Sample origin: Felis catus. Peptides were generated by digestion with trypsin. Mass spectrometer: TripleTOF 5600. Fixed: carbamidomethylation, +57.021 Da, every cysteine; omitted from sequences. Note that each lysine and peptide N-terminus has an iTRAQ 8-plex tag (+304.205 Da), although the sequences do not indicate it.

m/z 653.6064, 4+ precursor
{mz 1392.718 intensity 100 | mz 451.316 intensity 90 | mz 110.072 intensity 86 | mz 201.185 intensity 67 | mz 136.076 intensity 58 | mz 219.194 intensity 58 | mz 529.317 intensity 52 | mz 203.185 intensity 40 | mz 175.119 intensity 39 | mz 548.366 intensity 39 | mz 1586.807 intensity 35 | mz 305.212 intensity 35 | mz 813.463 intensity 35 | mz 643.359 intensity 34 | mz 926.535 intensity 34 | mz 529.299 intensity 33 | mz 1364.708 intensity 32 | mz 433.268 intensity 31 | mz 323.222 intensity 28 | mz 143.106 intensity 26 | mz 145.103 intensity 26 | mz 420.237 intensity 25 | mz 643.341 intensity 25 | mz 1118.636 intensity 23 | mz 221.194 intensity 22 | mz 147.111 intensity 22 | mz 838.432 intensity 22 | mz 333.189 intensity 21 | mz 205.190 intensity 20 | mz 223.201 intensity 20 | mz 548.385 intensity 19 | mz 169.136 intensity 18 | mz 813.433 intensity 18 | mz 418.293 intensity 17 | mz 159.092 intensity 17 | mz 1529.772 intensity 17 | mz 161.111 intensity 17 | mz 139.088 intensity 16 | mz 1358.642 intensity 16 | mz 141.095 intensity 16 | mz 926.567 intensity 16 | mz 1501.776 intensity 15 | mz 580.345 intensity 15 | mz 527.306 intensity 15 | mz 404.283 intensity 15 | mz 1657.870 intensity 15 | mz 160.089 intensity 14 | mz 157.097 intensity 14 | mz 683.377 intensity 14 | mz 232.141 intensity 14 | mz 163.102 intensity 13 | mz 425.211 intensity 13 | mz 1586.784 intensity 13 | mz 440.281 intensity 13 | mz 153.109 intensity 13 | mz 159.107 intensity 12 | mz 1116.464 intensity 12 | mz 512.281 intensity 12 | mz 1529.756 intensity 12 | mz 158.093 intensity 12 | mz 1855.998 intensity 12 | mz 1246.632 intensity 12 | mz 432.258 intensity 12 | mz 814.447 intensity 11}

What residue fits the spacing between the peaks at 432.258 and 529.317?
With a residue mass of 97.053, proline (P) matches the gap of 97.059.

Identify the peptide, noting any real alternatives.
QFEEPRPGFHGVLGINPVTGR, 0.99

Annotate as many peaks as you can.
- imm. H, 110.072
- y(1)-17, 158.093
- y(1), 175.119
- y(2), 232.141
- cleaved tag, 305.212
- y(3), 333.189
- y(4), 432.258
- b(1), 433.268
- y(5)-17, 512.281
- y(5), 529.317
- b(2), 580.345
- y(6), 643.359
- y(8), 813.463
- b(4), 838.432
- y(9), 926.535
- b(9), 1392.718
- b(10), 1529.772
- b(11), 1586.807
- b(14), 1855.998

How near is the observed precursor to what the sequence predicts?
With a calculated m/z of 653.6066, the error comes to -0.3 ppm.

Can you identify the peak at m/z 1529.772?
Peak at m/z 1529.772, assigned b(10): the first 10 residues (QFEEPRPGFH), charge 1+.

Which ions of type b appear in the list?
b1, b2, b4, b9, b10, b11 and b14.

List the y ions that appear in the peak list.
y1, y2, y3, y4, y5, y6, y8 and y9.